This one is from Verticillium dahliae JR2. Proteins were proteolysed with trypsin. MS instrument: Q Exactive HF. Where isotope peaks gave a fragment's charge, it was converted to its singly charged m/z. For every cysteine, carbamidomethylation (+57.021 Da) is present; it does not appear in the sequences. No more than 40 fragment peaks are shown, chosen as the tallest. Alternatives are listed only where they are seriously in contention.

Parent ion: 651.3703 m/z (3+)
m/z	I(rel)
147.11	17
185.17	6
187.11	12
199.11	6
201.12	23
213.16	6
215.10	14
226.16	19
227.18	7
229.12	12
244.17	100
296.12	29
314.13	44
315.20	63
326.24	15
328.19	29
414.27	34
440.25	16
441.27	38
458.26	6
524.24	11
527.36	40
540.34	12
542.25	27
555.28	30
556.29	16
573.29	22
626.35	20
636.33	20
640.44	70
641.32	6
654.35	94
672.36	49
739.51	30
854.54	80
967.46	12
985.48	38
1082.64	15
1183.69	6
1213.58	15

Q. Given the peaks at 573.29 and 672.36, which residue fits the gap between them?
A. The gap is 99.07, which matches valine (V), residue mass 99.07.

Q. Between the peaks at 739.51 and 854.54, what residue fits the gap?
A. Measured gap 115.03 versus residue mass 115.03: a match to aspartate (D).

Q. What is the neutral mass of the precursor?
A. Evaluating 3 × (m/z − 1.00728) gives 1951.089 Da.

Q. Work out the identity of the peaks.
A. 147.11 -> y1 +K; 244.17 -> y2 +P; 315.20 -> y3 +A; 414.27 -> y4 +V; 527.36 -> y5 +L; 640.44 -> y6 +I; 739.51 -> y7 +V; 854.54 -> y8 +D; 1082.64 -> y10 +DI; 1183.69 -> y11 +T; 458.26 -> b4; 573.29 -> b5 +D; 672.36 -> b6 +V; 985.48 -> b9 +PTD; 226.16 -> y2-H2O; 440.25 -> b4-H2O; 555.28 -> b5-H2O; 654.35 -> b6-H2O; 185.17 -> VI-CO internal; 187.11 -> VD-CO internal; 199.11 -> PT internal; 201.12 -> DI-CO internal; 213.16 -> VI internal; 215.10 -> VD internal; 227.18 -> IL internal; 229.12 -> DI internal; 296.12 -> PTD-H2O internal; 314.13 -> PTD internal; 326.24 -> VIL internal; 328.19 -> IDV internal; 441.27 -> IDVI internal; 542.25 -> PTDID internal; 641.32 -> PTDIDV internal

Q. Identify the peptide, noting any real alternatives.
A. ETKVDVPTDIDVILVAPK (prob. 99%)

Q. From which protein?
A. Ketol-acid reductoisomerase, mitochondrial (BJF96_g7234, A0A2J8BXJ1), residues 187 to 204.

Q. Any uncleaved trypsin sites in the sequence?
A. 1, located after K3.

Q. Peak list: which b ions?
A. b4, b5, b6 and b9.